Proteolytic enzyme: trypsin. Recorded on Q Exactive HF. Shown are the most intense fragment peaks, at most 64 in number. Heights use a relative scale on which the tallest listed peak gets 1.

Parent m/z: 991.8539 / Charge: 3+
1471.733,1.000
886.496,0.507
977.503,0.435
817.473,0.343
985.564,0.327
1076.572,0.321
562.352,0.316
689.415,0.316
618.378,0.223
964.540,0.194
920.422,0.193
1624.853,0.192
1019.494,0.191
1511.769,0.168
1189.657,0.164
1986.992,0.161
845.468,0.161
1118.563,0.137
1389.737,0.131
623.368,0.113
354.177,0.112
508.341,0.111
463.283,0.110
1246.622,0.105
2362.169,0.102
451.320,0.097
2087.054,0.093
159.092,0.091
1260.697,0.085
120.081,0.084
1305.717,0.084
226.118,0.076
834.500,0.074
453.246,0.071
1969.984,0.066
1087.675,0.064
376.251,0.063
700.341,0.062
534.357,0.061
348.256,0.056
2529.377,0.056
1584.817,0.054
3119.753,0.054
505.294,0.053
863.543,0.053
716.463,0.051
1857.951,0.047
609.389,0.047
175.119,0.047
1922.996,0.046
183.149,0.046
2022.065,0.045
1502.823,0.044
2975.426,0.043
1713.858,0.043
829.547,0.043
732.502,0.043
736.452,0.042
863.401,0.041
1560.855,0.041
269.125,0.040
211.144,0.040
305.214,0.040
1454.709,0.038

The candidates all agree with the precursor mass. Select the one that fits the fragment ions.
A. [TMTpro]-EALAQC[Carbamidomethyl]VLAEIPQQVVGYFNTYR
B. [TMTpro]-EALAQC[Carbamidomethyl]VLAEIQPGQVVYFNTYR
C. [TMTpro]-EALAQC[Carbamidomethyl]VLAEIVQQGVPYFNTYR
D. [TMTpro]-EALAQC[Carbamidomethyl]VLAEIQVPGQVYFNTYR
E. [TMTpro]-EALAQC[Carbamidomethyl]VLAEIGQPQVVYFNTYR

A

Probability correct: 0.98
Matched peaks: {"120.081": "imm(F)", "175.119": "y1", "183.149": "int(IP-CO)", "211.144": "int(IP)", "226.118": "int(PQ)", "305.214": "cleaved tag", "354.177": "int(PQQ)", "453.246": "int(PQQV)", "505.294": "b2", "618.378": "b3", "689.415": "b4", "700.341": "y5", "817.473": "b5", "863.401": "y6", "920.422": "y7", "977.503": "b6", "1019.494": "y8", "1076.572": "b7", "1118.563": "y9", "1189.657": "b8", "1246.622": "y10", "1260.697": "b9", "1389.737": "b10", "1454.709": "y12-NH3", "1471.733": "y12", "1502.823": "b11", "1584.817": "y13", "1713.858": "y14"}